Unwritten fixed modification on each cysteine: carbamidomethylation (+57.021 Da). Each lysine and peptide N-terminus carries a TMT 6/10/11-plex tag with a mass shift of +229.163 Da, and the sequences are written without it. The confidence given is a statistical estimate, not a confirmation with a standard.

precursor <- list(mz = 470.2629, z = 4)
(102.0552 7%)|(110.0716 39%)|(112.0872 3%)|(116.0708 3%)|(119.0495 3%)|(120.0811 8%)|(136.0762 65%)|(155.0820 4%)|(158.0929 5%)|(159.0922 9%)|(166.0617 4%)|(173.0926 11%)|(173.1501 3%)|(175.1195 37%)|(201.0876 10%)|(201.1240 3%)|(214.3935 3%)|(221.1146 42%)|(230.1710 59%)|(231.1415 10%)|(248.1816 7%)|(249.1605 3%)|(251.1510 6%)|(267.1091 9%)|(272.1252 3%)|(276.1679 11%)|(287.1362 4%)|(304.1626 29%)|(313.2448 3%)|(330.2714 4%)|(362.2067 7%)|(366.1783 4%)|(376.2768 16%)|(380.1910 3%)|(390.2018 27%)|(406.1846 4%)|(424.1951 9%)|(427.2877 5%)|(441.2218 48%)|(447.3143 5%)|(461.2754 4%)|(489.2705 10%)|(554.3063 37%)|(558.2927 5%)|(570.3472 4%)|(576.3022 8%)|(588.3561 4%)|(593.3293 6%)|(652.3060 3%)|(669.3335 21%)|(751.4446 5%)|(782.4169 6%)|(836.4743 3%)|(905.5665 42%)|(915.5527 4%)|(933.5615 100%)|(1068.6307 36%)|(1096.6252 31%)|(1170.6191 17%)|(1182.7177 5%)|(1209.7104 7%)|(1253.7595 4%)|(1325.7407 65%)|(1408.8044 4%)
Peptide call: CVSKYLDIHER
Posterior probability: 99%
Mods: only the fixed ones | Calculated monoisotopic mass: 1877.0235 Da | Intensity explained: 74% | Bonds covered: 10 of 10 | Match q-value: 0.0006 | Protein: Mitochondrial import inner membrane translocase subunit Tim10 (TIMM10, P62072) | Position in protein: 54-64 | Order taken from the database: none
Matched peaks: 933.5615 is b4, 136.0762 is imm. Y, 230.1710 is tag ion, 441.2218 is y3, 905.5665 is a4, 221.1146 is y3 2+, 110.0716 is imm. H, 175.1195 is y1, 554.3063 is y4, 1068.6307 is a5, 1096.6252 is b5, 304.1626 is y2, 390.2018 is b1, 669.3335 is y5, 489.2705 is b2, 424.1951 is y3-NH3, 267.1091 is HE internal, 576.3022 is b3, 102.0552 is imm. E, 362.2067 is a1, 1209.7104 is b6, 782.4169 is y6, 251.1510 is IH internal, 558.2927 is b3-H2O, 158.0929 is y1-NH3, 366.1783 is DIH internal, 915.5527 is b4-H2O, 461.2754 is a2, 287.1362 is y2-NH3, 112.0872 is imm. R-NH3, 652.3060 is y5-NH3, 380.1910 is IHE internal

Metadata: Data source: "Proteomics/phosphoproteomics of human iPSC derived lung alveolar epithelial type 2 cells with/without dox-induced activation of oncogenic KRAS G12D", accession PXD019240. The biological source of the sample is Homo sapiens. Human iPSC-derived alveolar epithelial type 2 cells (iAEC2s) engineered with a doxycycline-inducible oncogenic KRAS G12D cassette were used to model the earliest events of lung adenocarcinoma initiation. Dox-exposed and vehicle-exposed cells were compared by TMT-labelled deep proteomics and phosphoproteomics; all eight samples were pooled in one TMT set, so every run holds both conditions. Recorded for this sample: strain: iPSC line with NKX2-1 GFP and SFTPC tdTomato reporters; material: iPSC-derived alveolar epithelial type 2 cells; genotype: doxycycline-inducible KRAS G12D in AAVS1; extract: whole proteome; tmt mix: doxycycline vs vehicle. The digesting enzyme was trypsin. Instrument | Q Exactive HF-X. These are deconvoluted peaks, so an ion of higher charge, the precursor included, can appear at its 1+ m/z.